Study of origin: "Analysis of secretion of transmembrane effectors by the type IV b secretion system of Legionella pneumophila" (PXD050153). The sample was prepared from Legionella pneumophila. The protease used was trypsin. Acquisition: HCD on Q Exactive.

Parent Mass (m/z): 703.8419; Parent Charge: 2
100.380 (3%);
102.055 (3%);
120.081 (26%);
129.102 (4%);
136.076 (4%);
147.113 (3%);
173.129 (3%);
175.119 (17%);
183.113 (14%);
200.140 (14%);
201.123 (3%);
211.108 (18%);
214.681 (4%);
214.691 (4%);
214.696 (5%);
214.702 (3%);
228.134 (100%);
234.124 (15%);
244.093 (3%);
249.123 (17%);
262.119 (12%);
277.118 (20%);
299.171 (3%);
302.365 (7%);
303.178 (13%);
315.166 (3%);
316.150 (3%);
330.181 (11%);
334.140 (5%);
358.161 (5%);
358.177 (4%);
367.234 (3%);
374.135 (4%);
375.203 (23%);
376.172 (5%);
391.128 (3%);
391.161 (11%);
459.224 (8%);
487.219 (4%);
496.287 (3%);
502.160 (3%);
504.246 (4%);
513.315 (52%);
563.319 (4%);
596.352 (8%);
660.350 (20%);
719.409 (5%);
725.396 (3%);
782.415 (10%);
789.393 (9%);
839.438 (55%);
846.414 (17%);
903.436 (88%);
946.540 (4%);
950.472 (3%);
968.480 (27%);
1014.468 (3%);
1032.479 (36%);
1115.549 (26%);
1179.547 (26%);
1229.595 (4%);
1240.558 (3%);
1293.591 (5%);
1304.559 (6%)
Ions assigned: y1 175.119, y2 303.178, y4 513.315, y5 660.350, y6 789.393, y7 846.414, y8 903.436, y9 1032.479, y10 1179.547, y11 1293.591, b2 228.134, b3 375.203, b4 504.246, y4-NH3 496.287, y5-CH4SO 596.352, y6-CH4SO 725.396, y7-CH4SO 782.415, y8-CH4SO 839.438, y9-CH4SO 968.480, y9-H2O 1014.468, y10-CH4SO 1115.549, y11-CH4SO 1229.595, b2-NH3 211.108, b3-NH3 358.177, b4-NH3 487.219, a2 200.140, int NF-CO 234.124, int EGG 244.093, int FE-CO 249.123, int NF 262.119, int FE 277.118, int FEG 334.140, int GGQ[+0.9840]M[+15.9949] 391.128, int NFE 391.161, imm E 102.055, imm F 120.081
Sequence: INFEGGQ[+0.9840]M[+15.9949]PIQR [0.99]
Molecular formula: C60H95N17O20S
Calculated mass: 1405.6660 Da
Precursor error: +2.3 ppm
Cleavages seen: 10 of 11
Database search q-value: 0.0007
From protein: Large ribosomal subunit protein uL15 (rplO, Q5ZYM4)
Residues: 48-59
Species: Legionella pneumophila
Measured neutral mass: 1405.669 Da
Residues the ladder does not order: P9-I10